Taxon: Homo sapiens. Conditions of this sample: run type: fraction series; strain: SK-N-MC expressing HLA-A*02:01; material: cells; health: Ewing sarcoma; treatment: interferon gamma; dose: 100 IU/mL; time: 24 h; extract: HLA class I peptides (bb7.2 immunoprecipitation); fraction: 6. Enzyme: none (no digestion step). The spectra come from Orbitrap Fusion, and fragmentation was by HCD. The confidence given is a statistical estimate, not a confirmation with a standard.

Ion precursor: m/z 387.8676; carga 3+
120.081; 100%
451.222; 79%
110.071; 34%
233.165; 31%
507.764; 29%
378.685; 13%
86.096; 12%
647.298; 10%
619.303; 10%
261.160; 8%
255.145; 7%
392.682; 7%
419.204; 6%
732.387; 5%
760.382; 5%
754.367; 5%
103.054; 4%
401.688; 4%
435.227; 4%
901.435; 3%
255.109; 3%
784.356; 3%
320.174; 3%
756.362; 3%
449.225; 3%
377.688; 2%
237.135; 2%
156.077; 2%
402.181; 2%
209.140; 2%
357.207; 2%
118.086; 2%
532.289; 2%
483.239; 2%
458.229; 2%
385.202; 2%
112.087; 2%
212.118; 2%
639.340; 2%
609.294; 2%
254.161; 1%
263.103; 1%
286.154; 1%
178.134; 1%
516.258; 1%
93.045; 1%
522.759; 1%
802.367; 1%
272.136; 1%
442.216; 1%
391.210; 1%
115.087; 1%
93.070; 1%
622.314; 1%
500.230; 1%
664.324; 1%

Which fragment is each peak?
{"118.086": "y1 +V", "255.145": "y2 +H", "483.239": "y4 +PM", "639.340": "y5 +R", "320.174": "y5^2", "754.367": "y6 +D", "377.688": "y6^2", "901.435": "y7 +F", "451.222": "y7^2", "507.764": "y8^2 +L", "261.160": "b2 +FL", "522.759": "b8^2", "237.135": "y2-18", "622.314": "y5-17", "442.216": "y7-18^2", "233.165": "a2", "254.161": "internal-RP", "263.103": "internal-FD", "272.136": "internal-DR", "385.202": "internal-RPM", "419.204": "internal-FDR", "500.230": "internal-DRPM", "516.258": "internal-FDRP", "532.289": "internal-LFDR", "86.096": "immonium L/I", "110.071": "immonium H", "112.087": "immonium R-17", "120.081": "immonium F"}

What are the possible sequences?
FLFDRPMHV 0.99